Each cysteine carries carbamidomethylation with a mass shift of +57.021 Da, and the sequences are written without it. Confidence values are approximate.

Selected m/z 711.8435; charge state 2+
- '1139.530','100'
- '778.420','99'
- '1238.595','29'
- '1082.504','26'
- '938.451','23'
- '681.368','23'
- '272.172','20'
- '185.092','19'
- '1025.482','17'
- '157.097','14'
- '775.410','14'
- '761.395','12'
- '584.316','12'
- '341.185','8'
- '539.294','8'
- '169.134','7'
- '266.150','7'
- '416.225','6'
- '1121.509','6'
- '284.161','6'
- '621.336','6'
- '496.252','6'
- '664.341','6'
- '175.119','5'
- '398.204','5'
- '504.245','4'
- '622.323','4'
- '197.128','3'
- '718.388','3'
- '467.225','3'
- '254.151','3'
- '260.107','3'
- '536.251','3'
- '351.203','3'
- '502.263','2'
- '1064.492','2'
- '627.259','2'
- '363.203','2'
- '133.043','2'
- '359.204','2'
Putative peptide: SPVGGSCPPPAGPSR, probability 99%
PTMs: only the fixed ones
Formula: C59H95N19O20S
Mass error: +0.2 ppm
Bond coverage: 11 of 14
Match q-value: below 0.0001
Observed mass: 1421.672 Da
Peak labels: [(133.043, "Imm-C(cam)"), (157.097, "a2"), (169.134, "internal-PV-CO"), (175.119, "y1"), (185.092, "b2"), (197.128, "internal-PV"), (254.151, "internal-PVG"), (266.150, "b3-H2O"), (284.161, "b3"), (341.185, "b4"), (359.204, "y3"), (363.203, "internal-PPPA"), (398.204, "b5"), (416.225, "y4"), (467.225, "b6-H2O"), (504.245, "y10-H2O(2+)"), (584.316, "y6"), (627.259, "b7-H2O"), (664.341, "y7-NH3"), (681.368, "y7"), (761.395, "y8-NH3"), (778.420, "y8"), (938.451, "y9"), (1025.482, "y10"), (1064.492, "b12"), (1082.504, "y11"), (1121.509, "y12-H2O"), (1139.530, "y12"), (1238.595, "y13")]

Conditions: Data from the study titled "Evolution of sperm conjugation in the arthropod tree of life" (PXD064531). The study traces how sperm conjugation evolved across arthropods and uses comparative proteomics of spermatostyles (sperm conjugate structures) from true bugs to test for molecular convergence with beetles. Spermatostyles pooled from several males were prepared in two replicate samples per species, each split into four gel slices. Sample conditions: organism: Cuerna striata; material: spermatostyles (pooled from several males); extract: SDS-PAGE gel slice, in-gel tryptic digest; fraction: gel slice 2. Proteins were cut into peptides with trypsin. Measured on Orbitrap Fusion Lumos.